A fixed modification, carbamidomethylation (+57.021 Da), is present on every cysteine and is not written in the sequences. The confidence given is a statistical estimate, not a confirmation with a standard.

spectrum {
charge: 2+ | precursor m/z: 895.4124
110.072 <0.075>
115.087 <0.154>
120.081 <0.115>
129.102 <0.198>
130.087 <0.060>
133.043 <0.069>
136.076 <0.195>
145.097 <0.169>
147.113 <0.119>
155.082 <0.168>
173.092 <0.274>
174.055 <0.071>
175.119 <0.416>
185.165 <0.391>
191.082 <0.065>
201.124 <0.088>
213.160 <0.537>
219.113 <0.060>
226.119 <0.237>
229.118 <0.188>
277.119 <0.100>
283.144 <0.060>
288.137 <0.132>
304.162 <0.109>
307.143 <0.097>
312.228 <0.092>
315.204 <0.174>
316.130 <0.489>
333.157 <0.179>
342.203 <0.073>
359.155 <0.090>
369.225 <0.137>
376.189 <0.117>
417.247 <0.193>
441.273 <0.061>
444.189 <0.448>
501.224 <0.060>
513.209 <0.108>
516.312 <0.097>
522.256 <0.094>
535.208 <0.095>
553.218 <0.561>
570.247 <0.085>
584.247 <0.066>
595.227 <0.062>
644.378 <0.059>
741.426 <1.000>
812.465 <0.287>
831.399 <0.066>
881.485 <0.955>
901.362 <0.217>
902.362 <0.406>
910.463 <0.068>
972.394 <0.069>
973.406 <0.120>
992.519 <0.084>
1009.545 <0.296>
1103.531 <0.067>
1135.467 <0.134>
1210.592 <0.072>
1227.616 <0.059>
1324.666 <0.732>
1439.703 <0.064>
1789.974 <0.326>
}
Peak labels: 175.119 -> y1, 369.225 -> y3, 1009.545 -> y9, 219.113 -> b2, 992.519 -> y9-NH3, 120.081 -> F immonium, 133.043 -> C(cam) immonium
Suggested sequence: FAMACEAVQEGNIPPR 25%; RM[+15.9949]ISSYVGENGEFER 5%; none of these 70%
Another sequence also explains some of the peaks.

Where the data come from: Organisms in this study: Spodoptera frugiperda and Trichoplusia ni. Experimental condition: strain: Sf21; material: cells; extract: tryptic peptides, high pH reversed-phase prefractionated; method: MaxQuant Andromeda peak list, HCD FTMS. Protein cleavage by trypsin. The software merged each recognised isotope cluster into one peak at charge 1.